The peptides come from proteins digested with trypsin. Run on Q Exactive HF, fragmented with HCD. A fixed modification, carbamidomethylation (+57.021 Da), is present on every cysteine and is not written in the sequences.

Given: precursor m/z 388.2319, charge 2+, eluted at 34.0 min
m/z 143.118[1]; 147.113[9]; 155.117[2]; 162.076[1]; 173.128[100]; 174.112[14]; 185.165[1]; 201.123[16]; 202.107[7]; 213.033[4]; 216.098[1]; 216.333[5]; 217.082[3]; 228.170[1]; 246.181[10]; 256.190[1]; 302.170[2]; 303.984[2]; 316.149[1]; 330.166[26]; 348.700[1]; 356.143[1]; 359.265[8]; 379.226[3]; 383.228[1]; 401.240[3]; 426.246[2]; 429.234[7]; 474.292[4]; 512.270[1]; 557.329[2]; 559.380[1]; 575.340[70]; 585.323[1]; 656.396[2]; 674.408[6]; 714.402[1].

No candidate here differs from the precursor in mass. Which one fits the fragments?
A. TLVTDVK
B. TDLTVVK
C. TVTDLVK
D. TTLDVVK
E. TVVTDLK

Option C: TVTDLVK. The b and y ion matches total 3 for A, 6 for B, 8 for C, 3 for D and 5 for E.

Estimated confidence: confident
Peak assignments: {"147.113": "y1", "173.128": "a2", "201.123": "b2", "217.082": "internal TD", "228.170": "y2-H2O", "246.181": "y2", "302.170": "b3", "316.149": "internal VTD", "330.166": "internal TDL", "359.265": "y3", "379.226": "precursor-H2O++", "429.234": "internal VTDL", "474.292": "y4", "512.270": "b5-H2O", "557.329": "y5-H2O", "575.340": "y5", "656.396": "y6-H2O", "674.408": "y6"}